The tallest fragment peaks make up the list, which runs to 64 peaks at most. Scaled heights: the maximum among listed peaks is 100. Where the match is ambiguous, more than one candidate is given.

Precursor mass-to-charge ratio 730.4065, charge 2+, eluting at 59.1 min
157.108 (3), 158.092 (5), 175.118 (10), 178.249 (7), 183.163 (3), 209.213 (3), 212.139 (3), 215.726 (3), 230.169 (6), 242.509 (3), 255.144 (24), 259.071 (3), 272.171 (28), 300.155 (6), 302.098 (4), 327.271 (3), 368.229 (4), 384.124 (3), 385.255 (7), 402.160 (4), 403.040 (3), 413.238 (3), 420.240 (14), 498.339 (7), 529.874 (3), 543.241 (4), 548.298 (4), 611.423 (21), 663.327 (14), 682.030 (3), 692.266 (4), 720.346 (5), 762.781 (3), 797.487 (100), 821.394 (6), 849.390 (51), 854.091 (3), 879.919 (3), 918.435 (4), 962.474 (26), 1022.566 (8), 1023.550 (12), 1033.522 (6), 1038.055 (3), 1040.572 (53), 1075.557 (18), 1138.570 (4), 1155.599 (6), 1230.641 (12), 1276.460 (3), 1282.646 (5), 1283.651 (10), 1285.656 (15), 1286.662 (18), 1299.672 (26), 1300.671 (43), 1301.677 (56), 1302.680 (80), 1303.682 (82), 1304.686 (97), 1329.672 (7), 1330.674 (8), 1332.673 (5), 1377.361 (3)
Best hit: (tmtpro)-DQDGEILLPR
How sure: near certain, 99%
Calculated mass: 1458.8003 Da; Precursor mass error: -1.3 ppm; Cleavages seen: 9 of 9; From protein: Dickkopf-related protein 3 (DKK3, Q9UBP4); Taxon: Homo sapiens; Stretches of unproven order: none
Peak annotations: y1-H2O at 157.108; y1-NH3 at 158.092; y1 at 175.118; y2-NH3 at 255.144; y2 at 272.171; int(GEI) at 300.155; int(DGE) at 302.098; y3-NH3 at 368.229; y3 at 385.255; int(GEIL) at 413.238; b1 at 420.240; y4 at 498.339; b2 at 548.298; y5 at 611.423; b3 at 663.327; b4 at 720.346; y7 at 797.487; a5 at 821.394; b5 at 849.390; b6 at 962.474; y9-H2O at 1022.566; y9-NH3 at 1023.550; y9 at 1040.572; b7 at 1075.557

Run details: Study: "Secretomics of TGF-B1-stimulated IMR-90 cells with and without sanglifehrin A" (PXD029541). The material is from Homo sapiens. Sample details: strain: IMR-90; material: lung fibroblast culture supernatant (secretome); method: TMT multiplexed, Orbitrap Fusion Lumos; extract: tryptic peptides. Digest: trypsin.